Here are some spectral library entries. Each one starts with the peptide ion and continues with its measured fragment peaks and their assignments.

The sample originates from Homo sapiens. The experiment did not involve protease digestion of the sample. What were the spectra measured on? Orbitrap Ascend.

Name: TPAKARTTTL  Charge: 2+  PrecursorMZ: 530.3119
  129.102:2
  171.113:2 [a2]
  199.108:2 [b2]
  233.150:1 [y2]
  270.145:2 [b3]
  473.247:2
  494.268:2
  520.783:4
  521.273:2
  591.346:1 [y5]
  662.384:8 [y6]
  790.478:9 [y7]
  800.401:1
  809.463:1 [b8-H2O]
  827.473:2 [b8]
  861.516:17 [y8]
  889.482:1
  910.513:1 [b9-H2O]
  927.466:3
  928.526:3 [b9]
  946.546:2
  958.569:19 [y9]
  996.591:1
  1015.591:16
  1023.529:1
  1041.610:8
  1059.623:100 [p]
Conf.: 99%

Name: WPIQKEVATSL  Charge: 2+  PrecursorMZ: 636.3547
  120.081:13
  132.081:4
  132.102:6 [y1]
  135.035:5
  136.062:3
  136.076:25
  147.044:3
  149.201:2
  159.092:17 [Imm-W]
  165.055:9
  170.060:12
  171.113:3
  173.128:12
  175.097:3
  177.112:12
  182.081:21
  189.087:3
  201.124:5 [y2-H2O]
  205.108:9
  206.977:2
  213.087:4
  213.123:3
  219.134:11 [y2]
  221.129:4
  233.150:3
  243.135:3
  256.144:3 [a2]
  258.670:3
  259.124:5
  261.133:4
  265.164:28
  269.113:13
  284.140:4 [b2]
  323.118:3
  336.104:3
  352.204:5
  355.199:3
  397.223:4 [b3]
  418.173:3
  462.767:4
  476.311:3
  482.037:3
  509.772:3
  524.909:3
  536.270:8
  543.314:10 [y10²⁺]
  550.341:6
  553.290:4
  579.809:3
  591.359:11
  599.882:6
  605.881:4
  619.355:13
  627.356:4
  627.843:8 [p-NH3²⁺]
  746.800:4
  747.423:4 [y7]
  864.463:4 [b7-NH3]
  875.485:5 [y8]
  952.523:5 [b8]
  1053.579:7 [b9]
  1060.520:4
  1085.619:16 [y10]
  1271.697:100 [p]
Conf.: 99%

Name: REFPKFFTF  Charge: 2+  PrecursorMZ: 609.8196
  120.081:13 [Imm-F]
  133.086:9
  136.076:3
  149.045:2
  163.112:2
  166.086:3 [y1]
  177.113:2
  183.113:5
  184.073:2
  201.124:2
  221.084:12
  221.128:2
  229.118:18
  237.091:2
  239.148:2
  249.124:3 [y2-H2O]
  267.134:8 [y2]
  267.150:5
  281.051:5
  285.009:3
  346.175:2
  346.199:2
  351.207:2
  355.070:43
  374.171:4 [int. EFP]
  375.200:2
  396.190:2 [y3-H2O]
  403.222:5 [b6²⁺]
  408.125:2
  415.036:3
  424.283:3
  431.236:3
  433.219:6 [b3]
  433.256:3
  442.295:15
  453.746:3
  476.755:4 [b7²⁺]
  521.210:3
  527.280:3 [b8²⁺]
  536.287:5
  547.299:6
  591.347:2
  600.810:2 [p-H2O²⁺]
  601.313:6
  658.366:13 [b5]
  664.478:2
  719.994:2
  759.411:3
  773.408:19
  777.440:5 [a6]
  786.415:3 [y6]
  787.426:10 [b6-H2O]
  805.435:8 [b6]
  844.484:10
  872.478:27
  906.488:3
  924.508:20 [a7]
  943.552:11
  952.505:8 [b7]
  971.547:18
  1025.556:6
  1035.540:13 [b8-H2O]
  1100.587:8
  1218.631:100 [p]
Conf.: 99%

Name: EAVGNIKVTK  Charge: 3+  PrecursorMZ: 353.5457
  110.071:9
  113.060:4
  120.081:16
  126.055:6
  129.102:48 [y1-H2O]
  130.050:4
  130.086:12 [y1-NH3]
  132.102:4
  136.062:5
  136.076:16
  143.118:4
  147.113:8 [y1]
  155.082:20
  157.097:4 [int. VG]
  171.077:6
  175.119:6
  182.082:4
  183.113:5 [int. VT-H2O]
  189.087:7
  197.129:3
  199.108:4
  200.140:5 [int. NI-CO]
  201.124:4 [int. VT]
  203.092:3
  215.139:4
  223.108:4
  227.102:3
  228.134:4 [int. NI]
  240.135:4
  248.161:9 [y2]
  253.093:7
  254.150:3
  263.915:3
  271.140:4 [int. VGN]
  292.166:3
  294.707:3 [y5²⁺]
  303.180:5
  309.083:5
  329.219:7 [y3-H2O]
  342.712:3
  343.136:9
  343.215:4 [y6-NH3²⁺]
  347.228:8 [y3]
  365.146:6
  371.728:5 [y7-NH3²⁺]
  396.226:3
  408.209:3
  464.249:3
  475.325:19 [y4]
  480.789:3
  508.298:7
  512.320:8
  588.409:14 [y5]
  598.328:4
  605.353:5
  613.366:6
  629.367:4
  668.298:4
  670.428:3
  702.450:14 [y6]
  712.407:4
  729.428:5
  759.472:100 [y7]
  858.540:12 [y8]
Conf.: 99%

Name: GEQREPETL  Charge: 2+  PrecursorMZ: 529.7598
  110.071:4
  120.081:5
  129.102:9
  135.035:4
  136.076:10
  141.066:5
  155.082:7
  159.077:6 [a2]
  171.077:4
  173.092:8
  175.119:4
  183.077:6
  187.071:4 [b2]
  189.087:14
  201.088:7
  201.124:3
  215.140:9 [y2-H2O]
  217.082:9
  226.155:4
  228.135:4
  229.155:6
  233.150:11 [y2]
  375.206:5
  401.707:9
  404.225:15
  413.686:4 [b7²⁺]
  429.774:4
  464.213:8 [b8²⁺]
  471.225:4
  503.294:16
  520.808:7
  538.264:6
  572.279:5 [a5]
  600.275:10 [b5]
  605.352:4
  628.317:33
  631.353:13
  641.315:3
  655.396:6
  674.376:5
  678.333:6
  689.226:3
  725.369:100
  728.366:5
  744.400:8
  745.394:23
  759.474:4
  771.397:4
  798.377:5 [a7]
  802.408:14
  816.462:5
  826.370:36 [b7]
  840.394:5
  841.390:32
  849.351:6
  858.479:8
  859.461:6
  872.449:7 [y7]
  874.453:4
  909.411:4 [b8-H2O]
  927.420:8 [b8]
  945.493:6
  1040.502:20
  1057.606:36
Conf.: 99%